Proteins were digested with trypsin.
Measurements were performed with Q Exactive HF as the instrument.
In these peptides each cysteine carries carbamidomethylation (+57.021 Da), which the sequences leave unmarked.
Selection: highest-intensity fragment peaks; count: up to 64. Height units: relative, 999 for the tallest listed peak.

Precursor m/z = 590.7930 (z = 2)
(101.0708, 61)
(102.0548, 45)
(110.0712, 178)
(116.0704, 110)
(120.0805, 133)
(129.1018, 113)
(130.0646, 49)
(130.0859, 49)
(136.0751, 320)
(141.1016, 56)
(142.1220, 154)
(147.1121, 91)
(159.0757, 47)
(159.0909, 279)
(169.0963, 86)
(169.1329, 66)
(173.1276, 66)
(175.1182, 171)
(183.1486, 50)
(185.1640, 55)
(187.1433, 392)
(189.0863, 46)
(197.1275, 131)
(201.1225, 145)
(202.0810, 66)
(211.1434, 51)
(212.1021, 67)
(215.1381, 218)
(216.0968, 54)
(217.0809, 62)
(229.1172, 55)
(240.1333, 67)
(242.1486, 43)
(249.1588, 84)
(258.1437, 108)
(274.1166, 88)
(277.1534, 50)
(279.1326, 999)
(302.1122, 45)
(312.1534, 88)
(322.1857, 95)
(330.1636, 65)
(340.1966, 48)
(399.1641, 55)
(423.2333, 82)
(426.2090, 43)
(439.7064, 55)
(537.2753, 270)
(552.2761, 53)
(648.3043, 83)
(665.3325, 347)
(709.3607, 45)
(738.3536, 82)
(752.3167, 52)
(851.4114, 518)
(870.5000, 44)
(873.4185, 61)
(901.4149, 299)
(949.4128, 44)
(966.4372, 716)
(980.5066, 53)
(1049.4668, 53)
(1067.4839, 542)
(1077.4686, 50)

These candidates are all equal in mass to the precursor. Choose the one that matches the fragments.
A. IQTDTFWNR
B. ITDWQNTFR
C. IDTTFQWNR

Candidate B, ITDWQNTFR. Matched b and y ions per candidate: 3 for A, 11 for B and 6 for C.

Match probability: 0.99
Fragment assignments: 101.0708 [imm. Q] | 120.0805 [imm. F] | 159.0909 [imm. W] | 175.1182 [y1] | 187.1433 [a2] | 189.0863 [int TD-28] | 197.1275 [b2-18] | 215.1381 [b2] | 216.0968 [int NT] | 217.0809 [int TD] | 274.1166 [int DW-28] | 302.1122 [int DW] | 312.1534 [b3-18] | 322.1857 [y2] | 330.1636 [b3] | 423.2333 [y3] | 426.2090 [y6^2] | 537.2753 [y4] | 648.3043 [y5-17] | 665.3325 [y5] | 851.4114 [y6] | 949.4128 [y7-17] | 966.4372 [y7] | 1049.4668 [y8-18] | 1067.4839 [y8]